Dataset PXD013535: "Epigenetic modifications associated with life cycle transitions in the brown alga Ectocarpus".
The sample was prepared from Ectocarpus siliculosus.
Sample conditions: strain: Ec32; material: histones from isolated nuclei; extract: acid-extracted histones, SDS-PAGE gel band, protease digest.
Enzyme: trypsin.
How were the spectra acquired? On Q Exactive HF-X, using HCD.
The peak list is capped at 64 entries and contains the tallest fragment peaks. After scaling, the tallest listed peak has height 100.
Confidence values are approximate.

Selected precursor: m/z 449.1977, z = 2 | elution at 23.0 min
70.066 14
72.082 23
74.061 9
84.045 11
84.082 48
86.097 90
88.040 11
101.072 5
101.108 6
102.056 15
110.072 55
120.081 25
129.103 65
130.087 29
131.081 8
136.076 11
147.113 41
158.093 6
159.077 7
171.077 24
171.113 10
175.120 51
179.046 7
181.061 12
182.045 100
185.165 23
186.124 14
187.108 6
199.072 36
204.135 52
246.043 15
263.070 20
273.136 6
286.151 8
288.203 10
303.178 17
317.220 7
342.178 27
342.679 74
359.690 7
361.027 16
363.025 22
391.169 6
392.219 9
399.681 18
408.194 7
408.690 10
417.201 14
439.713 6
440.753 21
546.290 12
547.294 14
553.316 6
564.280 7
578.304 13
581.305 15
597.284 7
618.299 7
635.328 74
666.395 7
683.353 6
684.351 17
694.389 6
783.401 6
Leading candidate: DM(ox)GQFQR (prob. 95%)
Mass error: -0.2 ppm; Explained intensity: 22%; From protein: Plant heme peroxidase family profile domain-containing protein (CAT, D7G523); Species: Ectocarpus siliculosus
Identified fragments: 175.12 -> y1, 303.18 -> y2, 578.30 -> y4, 635.33 -> y5, 263.07 -> b2, 158.09 -> y1-NH3, 286.15 -> y2-NH3, 618.30 -> y5-NH3, 199.07 -> b2-CH4SO, 88.04 -> a1, 417.20 -> precursor-CH4SO 2+, 84.05 -> Imm-Q-NH3, 101.07 -> Imm-Q, 120.08 -> Imm-F